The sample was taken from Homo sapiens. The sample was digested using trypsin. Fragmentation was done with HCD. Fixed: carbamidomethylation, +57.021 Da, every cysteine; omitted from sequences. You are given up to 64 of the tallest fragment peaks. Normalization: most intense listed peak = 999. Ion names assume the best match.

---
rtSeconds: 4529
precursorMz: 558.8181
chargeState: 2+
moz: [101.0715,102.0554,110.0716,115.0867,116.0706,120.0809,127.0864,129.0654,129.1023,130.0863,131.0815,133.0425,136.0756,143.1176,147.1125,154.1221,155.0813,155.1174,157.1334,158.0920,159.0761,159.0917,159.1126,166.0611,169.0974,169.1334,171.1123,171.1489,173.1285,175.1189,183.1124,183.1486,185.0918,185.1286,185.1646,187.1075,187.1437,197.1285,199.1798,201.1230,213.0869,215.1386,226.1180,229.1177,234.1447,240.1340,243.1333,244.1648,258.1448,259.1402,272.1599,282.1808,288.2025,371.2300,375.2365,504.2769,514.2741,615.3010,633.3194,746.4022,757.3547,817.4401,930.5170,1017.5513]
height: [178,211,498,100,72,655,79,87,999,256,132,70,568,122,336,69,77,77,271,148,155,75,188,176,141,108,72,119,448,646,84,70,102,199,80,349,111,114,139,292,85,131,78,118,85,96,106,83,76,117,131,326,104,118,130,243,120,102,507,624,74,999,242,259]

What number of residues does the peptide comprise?
The peptide has 10 residues.

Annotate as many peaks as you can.
175.1189 [y1+], 375.2365 [y3+], 504.2769 [y4+], 633.3194 [y5+], 746.4022 [y6+], 817.4401 [y7+], 930.5170 [y8+], 1017.5513 [y9+], 187.1075 [b2+], 371.2300 [b4+], 158.0920 [y1-NH3+], 259.1402 [y2-NH3+], 169.0974 [b2-H2O+], 282.1808 [b3-H2O+], 159.1126 [a2+], 272.1599 [SIA internal], 102.0554 [imm. E]

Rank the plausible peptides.
VSIAIEEVTR - high